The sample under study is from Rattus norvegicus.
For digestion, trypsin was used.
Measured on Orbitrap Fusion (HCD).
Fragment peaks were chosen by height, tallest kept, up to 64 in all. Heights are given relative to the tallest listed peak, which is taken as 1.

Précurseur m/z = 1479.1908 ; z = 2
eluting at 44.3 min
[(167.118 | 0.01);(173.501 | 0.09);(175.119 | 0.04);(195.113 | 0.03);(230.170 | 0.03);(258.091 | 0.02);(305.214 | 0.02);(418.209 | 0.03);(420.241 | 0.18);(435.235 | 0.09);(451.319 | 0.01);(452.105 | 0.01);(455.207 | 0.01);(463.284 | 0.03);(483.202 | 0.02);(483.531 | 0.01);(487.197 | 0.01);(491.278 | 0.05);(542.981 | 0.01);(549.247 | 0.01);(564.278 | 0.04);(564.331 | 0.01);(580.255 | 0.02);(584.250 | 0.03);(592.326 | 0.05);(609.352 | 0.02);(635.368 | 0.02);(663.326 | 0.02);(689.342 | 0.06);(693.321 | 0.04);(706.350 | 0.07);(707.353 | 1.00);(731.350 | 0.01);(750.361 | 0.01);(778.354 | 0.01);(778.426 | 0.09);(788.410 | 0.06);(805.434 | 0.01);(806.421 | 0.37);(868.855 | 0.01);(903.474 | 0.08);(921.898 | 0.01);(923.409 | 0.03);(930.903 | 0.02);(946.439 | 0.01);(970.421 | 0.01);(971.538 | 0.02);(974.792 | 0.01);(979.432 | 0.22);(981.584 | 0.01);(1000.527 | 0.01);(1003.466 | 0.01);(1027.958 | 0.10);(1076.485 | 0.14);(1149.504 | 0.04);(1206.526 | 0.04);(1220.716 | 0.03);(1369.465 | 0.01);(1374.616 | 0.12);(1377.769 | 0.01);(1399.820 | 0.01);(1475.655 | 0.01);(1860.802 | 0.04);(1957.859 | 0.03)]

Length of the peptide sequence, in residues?
24 amino acid residues.

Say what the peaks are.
{"y1": 175.119, "y3": 435.235, "y4": 564.278, "y5": 693.321, "y7": 923.409, "y9": 1149.504, "y10": 1206.526, "y12": 1374.616, "y13": 1475.655, "y16": 1860.802, "y16 2+": 930.903, "y17": 1957.859, "y17 2+": 979.432, "y18 2+": 1027.958, "y19 2+": 1076.485, "b1": 420.241, "b2": 491.278, "b3": 592.326, "b4": 707.353, "b5": 806.421, "b6": 903.474, "b7": 1000.527, "y3-NH3": 418.209, "y16-H2O 2+": 921.898, "y17-H2O 2+": 970.421, "b4-H2O": 689.342, "b5-H2O": 788.410, "a2": 463.284, "a3": 564.331, "a5": 778.426, "internal PP-CO": 167.118, "internal PP": 195.113, "internal PC(+57.02)": 258.091, "internal PPC(+57.02)Q": 483.202, "internal PC(+57.02)QT": 487.197, "internal PPPPC(+57.02)": 549.247, "internal PPPC(+57.02)Q": 580.255, "internal PPC(+57.02)QT": 584.250, "cleaved tag": 305.214}

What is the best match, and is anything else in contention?
1. (+304.21)-DATDVPPPPC(+57.02)QTPAGPETEEEPYR [99%]